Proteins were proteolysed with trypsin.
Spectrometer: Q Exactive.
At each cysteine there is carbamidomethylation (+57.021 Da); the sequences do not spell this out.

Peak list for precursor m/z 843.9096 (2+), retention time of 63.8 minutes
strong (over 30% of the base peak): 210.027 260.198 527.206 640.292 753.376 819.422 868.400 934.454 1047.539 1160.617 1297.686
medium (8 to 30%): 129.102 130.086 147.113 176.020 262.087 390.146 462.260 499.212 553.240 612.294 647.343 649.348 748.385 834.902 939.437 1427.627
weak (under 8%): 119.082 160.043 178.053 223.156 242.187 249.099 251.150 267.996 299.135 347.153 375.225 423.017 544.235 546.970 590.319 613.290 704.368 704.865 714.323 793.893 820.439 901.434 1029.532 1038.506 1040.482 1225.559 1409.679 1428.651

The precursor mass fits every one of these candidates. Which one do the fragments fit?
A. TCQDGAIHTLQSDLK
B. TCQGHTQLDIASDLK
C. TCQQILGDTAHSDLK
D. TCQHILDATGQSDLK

Answer: D (TCQHILDATGQSDLK). Matched b and y fragment ions: 13 for A, 12 for B, 12 for C and 25 for D.

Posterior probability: 0.99
Ion assignments: 129.10 y1-18; 130.09 y1-17; 147.11 y1; 223.16 internal HI-28; 242.19 y2-18; 251.15 internal HI; 260.20 y2; 262.09 b2; 375.23 y3; 390.15 b3; 462.26 y4; 499.21 a4; 527.21 b4; 590.32 y5; 612.29 a5; 613.29 b11(2+); 640.29 b5; 647.34 y6; 649.35 y12(2+); 704.37 y13-18(2+); 704.87 y13-17(2+); 714.32 b13(2+); 748.39 y7; 753.38 b6; 819.42 y8; 834.90 precursor-18(2+); 868.40 b7; 934.45 y9; 939.44 b8; 1029.53 y10-18; 1040.48 b9; 1047.54 y10; 1160.62 y11; 1225.56 b11; 1297.69 y12; 1427.63 b13